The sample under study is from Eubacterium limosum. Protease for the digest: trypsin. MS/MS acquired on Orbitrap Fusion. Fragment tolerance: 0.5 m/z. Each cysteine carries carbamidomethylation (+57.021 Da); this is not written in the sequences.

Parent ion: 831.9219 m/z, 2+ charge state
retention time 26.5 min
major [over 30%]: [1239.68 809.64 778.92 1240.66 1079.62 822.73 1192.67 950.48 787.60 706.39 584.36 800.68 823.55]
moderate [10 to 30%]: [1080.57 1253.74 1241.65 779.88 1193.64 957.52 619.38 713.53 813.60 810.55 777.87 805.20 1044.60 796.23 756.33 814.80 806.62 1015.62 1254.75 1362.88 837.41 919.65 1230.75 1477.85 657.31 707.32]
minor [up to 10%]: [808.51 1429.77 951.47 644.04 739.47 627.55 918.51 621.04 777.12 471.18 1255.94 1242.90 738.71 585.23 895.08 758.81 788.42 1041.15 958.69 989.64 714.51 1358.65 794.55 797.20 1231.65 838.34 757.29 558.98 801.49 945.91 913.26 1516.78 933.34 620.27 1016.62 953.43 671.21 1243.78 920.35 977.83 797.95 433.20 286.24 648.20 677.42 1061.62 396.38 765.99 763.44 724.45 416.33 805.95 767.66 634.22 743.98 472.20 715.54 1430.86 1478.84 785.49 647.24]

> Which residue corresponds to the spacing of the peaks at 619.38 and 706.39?
A difference of 87.01 is observed; it matches serine (S), residue mass 87.03.

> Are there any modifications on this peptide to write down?
No modification to report.

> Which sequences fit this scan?
GKDGLIEIMSGEQASK
How sure: confident, 99%

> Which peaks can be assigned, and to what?
416.33 = y4-NH3, 433.20 = y4, 471.18 = b5, 584.36 = b6, 585.23 = b6 iso1, 619.38 = y6, 620.27 = y6 iso1, 706.39 = y7, 707.32 = y7 iso1, 713.53 = b7, 714.51 = b7 iso1, 739.47 = y14++, 808.51 = b8-H2O, 822.73 = precursor-H2O++, 837.41 = y8, 838.34 = y8 iso1, 950.48 = y9, 951.47 = y9 iso1, 957.52 = b9, 958.69 = b9 iso1, 1044.60 = b10, 1061.62 = y10-H2O, 1079.62 = y10, 1080.57 = y10 iso1, 1192.67 = y11, 1193.64 = y11 iso1, 1230.75 = b12, 1231.65 = b12 iso1, 1358.65 = b13, 1362.88 = y13, 1429.77 = b14, 1430.86 = b14 iso1, 1477.85 = y14, 1478.84 = y14 iso1, 1516.78 = b15

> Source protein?
Alkaline-shock protein (B2M23_10070, A0AAC9W3B1), residues 39 to 54 (shared; other genes: 1).